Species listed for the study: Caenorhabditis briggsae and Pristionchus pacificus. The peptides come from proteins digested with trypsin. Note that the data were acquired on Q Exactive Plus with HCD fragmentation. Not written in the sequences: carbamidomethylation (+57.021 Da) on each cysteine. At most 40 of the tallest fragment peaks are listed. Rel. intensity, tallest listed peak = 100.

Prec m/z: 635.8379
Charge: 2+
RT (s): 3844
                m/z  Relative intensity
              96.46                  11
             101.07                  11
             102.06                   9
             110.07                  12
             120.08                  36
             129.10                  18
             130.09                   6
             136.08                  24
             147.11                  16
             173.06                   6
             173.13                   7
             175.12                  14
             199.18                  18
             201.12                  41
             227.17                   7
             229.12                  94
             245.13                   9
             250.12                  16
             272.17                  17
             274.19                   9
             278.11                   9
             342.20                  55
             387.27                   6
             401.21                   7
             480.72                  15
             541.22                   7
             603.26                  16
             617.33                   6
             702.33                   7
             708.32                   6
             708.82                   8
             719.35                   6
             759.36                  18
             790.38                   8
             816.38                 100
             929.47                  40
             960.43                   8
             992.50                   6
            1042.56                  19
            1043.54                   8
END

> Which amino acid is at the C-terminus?
Arginine, R.

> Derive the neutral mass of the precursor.
Computed: 1269.661 Da. Method: (m/z − 1.00728) × 2.

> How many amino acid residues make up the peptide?
A total of 12 residues.

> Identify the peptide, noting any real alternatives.
VELIGGVSDEPR
Certainty: secure

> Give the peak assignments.
- 102.06: imm E
- 175.12: y1+
- 199.18: int. LI-CO
- 201.12: a2+
- 227.17: int. LI
- 229.12: b2+
- 272.17: y2+
- 342.20: b3+
- 401.21: y3+
- 759.36: y7+
- 816.38: y8+
- 929.47: y9+
- 1042.56: y10+

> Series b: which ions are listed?
b2 and b3.

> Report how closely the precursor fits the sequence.
We calculate m/z 635.8355, so the error is +3.7 ppm.

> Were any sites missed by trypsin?
None present.